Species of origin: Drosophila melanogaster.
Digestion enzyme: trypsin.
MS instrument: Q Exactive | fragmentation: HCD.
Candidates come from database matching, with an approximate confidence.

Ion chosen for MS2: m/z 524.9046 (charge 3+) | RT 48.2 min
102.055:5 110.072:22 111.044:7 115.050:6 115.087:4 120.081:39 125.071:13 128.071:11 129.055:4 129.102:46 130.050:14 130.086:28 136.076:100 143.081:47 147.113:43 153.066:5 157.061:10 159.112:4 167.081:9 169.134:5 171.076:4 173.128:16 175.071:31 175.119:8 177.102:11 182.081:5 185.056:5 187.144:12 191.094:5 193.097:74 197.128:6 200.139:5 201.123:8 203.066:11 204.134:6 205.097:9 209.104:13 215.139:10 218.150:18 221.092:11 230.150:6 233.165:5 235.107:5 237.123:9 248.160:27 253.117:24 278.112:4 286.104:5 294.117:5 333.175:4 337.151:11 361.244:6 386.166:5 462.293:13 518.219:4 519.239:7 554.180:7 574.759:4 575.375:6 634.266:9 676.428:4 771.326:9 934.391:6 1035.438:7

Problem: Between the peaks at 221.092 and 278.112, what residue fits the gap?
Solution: The interval measures 57.020 and matches glycine (G), residue mass 57.021.

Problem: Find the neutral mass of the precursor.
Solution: 1571.692 Da, which is the difference m/z − 1.00728 multiplied by 3.

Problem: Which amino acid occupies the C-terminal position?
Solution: Lysine [K].

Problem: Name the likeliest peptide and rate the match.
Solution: GYGFITYHN(+0.98)ADDAK, 99%

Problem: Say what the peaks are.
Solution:
110.072  imm. H
120.081  imm. F
129.102  y1-H2O
130.086  y1-NH3
136.076  imm. Y
147.113  y1
177.102  internal GF-CO
187.144  internal IT-CO
193.097  a2
197.128  internal IT-H2O
200.139  y2-H2O
201.123  y2-NH3
205.097  internal GF
215.139  internal IT
218.150  y2
221.092  b2
278.112  b3
333.175  y3
386.166  y7²⁺
518.219  y9²⁺
519.239  y5
574.759  y10²⁺
634.266  y6
771.326  y7
934.391  y8
1035.438  y9